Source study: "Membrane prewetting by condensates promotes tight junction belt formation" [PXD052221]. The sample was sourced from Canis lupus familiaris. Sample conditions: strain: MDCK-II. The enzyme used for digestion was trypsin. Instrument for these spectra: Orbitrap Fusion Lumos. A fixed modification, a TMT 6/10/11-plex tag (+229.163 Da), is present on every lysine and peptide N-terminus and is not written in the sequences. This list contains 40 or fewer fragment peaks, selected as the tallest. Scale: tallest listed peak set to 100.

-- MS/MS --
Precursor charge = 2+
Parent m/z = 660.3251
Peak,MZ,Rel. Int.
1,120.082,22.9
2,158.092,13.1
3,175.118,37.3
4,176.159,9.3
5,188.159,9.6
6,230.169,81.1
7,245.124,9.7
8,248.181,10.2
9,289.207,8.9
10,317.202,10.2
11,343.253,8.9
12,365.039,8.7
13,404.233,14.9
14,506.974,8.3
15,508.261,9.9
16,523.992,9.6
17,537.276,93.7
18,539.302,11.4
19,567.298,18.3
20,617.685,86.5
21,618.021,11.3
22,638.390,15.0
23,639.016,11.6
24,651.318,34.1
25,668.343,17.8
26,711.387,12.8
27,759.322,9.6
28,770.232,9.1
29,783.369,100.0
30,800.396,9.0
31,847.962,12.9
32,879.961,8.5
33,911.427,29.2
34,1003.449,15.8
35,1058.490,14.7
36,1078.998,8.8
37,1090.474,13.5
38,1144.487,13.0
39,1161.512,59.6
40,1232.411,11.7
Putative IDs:
1. SSYTDQFSR 99%
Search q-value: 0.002
Observed mass: 1318.636 Da
Stretches of unproven order: none
Fragment assignments:
m/z 120.08: F immonium
m/z 158.09: y1-NH3
m/z 175.12: y1
m/z 230.17: whole tag
m/z 245.12: y2-NH3
m/z 289.21: a1
m/z 317.20: b1
m/z 404.23: b2
m/z 537.28: y4
m/z 539.30: a3
m/z 567.30: b3
m/z 651.32: precursor-H2O^2
m/z 668.34: b4
m/z 783.37: b5
m/z 911.43: b6
m/z 1003.45: y8
m/z 1058.49: b7